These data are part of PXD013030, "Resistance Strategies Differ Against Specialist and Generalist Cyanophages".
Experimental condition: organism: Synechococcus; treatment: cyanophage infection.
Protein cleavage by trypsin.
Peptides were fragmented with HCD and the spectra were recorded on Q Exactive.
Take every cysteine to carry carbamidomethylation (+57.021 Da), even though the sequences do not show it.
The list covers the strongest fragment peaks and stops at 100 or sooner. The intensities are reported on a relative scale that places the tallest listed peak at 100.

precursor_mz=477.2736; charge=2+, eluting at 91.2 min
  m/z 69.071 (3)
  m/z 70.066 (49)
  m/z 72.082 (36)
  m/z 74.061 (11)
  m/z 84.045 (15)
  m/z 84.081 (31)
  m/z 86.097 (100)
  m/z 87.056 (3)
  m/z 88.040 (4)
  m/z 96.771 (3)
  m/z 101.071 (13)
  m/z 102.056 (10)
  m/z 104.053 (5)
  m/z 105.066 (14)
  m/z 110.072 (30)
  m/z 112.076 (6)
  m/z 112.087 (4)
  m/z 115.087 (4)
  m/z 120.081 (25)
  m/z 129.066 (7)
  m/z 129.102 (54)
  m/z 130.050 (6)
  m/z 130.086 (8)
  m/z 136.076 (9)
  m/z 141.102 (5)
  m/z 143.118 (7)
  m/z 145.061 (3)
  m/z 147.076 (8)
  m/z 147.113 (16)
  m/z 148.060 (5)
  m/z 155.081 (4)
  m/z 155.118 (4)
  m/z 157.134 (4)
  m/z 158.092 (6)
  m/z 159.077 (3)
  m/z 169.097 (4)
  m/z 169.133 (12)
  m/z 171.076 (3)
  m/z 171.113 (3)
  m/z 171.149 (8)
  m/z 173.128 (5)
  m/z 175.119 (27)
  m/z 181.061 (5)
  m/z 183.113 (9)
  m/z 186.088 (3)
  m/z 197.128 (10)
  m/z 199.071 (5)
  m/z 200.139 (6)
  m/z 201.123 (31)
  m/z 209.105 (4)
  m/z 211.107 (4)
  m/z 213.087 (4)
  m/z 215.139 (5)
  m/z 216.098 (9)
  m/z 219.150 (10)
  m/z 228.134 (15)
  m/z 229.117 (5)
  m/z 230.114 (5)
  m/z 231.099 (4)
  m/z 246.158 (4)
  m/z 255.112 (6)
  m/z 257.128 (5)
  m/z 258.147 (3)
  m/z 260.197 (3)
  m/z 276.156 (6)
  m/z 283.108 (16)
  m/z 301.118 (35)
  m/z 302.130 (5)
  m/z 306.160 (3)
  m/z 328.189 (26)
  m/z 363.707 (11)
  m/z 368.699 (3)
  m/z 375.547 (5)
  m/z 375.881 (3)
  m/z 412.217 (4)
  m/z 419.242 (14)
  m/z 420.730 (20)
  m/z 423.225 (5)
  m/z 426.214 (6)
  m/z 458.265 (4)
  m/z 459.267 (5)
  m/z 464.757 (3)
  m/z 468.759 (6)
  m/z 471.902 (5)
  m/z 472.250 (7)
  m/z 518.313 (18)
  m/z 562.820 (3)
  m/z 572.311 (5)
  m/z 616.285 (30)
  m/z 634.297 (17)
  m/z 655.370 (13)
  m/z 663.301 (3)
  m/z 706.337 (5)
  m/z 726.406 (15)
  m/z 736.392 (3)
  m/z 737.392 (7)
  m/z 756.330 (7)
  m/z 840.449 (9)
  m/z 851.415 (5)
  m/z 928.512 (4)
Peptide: INAHVLMR, 0.99
Mods: none
Theoretical neutral mass: 952.5277 Da
Error: +5.2 ppm
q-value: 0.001
Neutral mass: 952.533 Da
Peak labels: 72.082 Imm-V; 86.097 Imm-L/I; 87.056 Imm-N; 104.053 Imm-M; 110.072 Imm-H; 112.087 Imm-R-NH3; 158.092 y1-NH3; 175.119 y1; 200.139 a2; 211.107 b2-NH3; 228.134 b2; 306.160 y2; 328.189 y5++; 363.707 y6++; 412.217 y7-NH3++; 419.242 y3; 420.730 y7++; 468.759 p-NH3++; 518.313 y4; 655.370 y5; 726.406 y6; 840.449 y7